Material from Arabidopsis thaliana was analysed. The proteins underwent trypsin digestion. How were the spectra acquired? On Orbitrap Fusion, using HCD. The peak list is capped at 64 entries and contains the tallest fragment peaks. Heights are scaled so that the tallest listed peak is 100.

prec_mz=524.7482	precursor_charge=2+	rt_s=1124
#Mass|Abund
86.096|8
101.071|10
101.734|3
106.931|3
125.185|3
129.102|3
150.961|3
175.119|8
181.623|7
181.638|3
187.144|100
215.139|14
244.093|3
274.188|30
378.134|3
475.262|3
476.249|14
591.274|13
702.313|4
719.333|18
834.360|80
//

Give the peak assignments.
immonium L/I (86.096) | immonium Q (101.071) | y1 (175.119) | a2 (187.144) | b2 (215.139) | int(DQ) (244.093) | y2 (274.188) | y4 (476.249) | y5 (591.274) | y6-NH3 (702.313) | y6 (719.333) | y7 (834.360)

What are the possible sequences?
{"TIDQDSDVR": "secure"}

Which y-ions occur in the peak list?
y1, y2, y4, y5, y6 and y7.

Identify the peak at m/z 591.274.
It is y5 at m/z 591.274: the last 5 residues (DSDVR), charge 1+.

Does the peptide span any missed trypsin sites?
Count: 0.